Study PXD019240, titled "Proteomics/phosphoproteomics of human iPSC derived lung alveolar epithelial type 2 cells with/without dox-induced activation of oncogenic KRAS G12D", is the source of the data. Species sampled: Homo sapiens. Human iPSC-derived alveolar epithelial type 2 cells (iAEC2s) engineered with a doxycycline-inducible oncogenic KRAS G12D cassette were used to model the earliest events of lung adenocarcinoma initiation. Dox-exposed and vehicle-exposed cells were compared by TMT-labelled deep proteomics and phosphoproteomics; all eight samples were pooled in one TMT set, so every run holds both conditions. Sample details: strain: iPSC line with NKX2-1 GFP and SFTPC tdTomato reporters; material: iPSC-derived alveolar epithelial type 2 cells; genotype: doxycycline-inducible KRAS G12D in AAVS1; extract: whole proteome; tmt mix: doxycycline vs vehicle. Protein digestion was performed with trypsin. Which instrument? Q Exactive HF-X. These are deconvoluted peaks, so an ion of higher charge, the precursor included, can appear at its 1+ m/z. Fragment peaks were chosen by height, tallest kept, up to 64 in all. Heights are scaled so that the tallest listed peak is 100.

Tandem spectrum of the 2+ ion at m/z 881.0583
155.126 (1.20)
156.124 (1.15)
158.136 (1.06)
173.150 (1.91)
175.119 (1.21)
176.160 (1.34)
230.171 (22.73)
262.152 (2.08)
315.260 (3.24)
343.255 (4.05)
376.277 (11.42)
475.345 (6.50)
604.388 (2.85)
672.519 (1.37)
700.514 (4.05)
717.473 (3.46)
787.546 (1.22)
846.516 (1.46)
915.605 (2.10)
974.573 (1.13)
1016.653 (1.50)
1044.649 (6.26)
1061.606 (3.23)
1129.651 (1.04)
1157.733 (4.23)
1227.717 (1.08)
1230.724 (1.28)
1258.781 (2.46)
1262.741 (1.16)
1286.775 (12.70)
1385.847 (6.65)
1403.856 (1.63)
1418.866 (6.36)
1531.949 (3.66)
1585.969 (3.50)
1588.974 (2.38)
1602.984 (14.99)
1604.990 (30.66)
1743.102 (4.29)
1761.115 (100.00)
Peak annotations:
  376.277 y1 +K(+229.16)
  475.345 y2 +V
  604.388 y3 +E
  717.473 y4 +L
  846.516 y5 +E
  974.573 y6 +Q
  1061.606 y7 +S
  1418.866 y8 +K(+229.16)
  343.255 b1 +(+229.16)-I
  700.514 b2 +K(+229.16)
  787.546 b3 +S
  915.605 b4 +Q
  1044.649 b5 +E
  1157.733 b6 +L
  1286.775 b7 +E
  1385.847 b8 +V
  315.260 a1
  672.519 a2
  1016.653 a5
  1258.781 a7
  1761.115 precursor
  230.171 cleaved tag
Leading candidate: (+229.16)-IK(+229.16)SQELEVK(+229.16) - 99%
PTMs: a TMT 6/10/11-plex tag on the N-terminus, a TMT 6/10/11-plex tag on K2 and a TMT 6/10/11-plex tag on K9 | Elemental formula: C71[13C]12H144N15[15N]3O22 | Theoretical neutral mass: 1760.1016 Da | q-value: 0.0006 | Measured neutral mass: 1760.102 Da | Residues the ladder does not order: none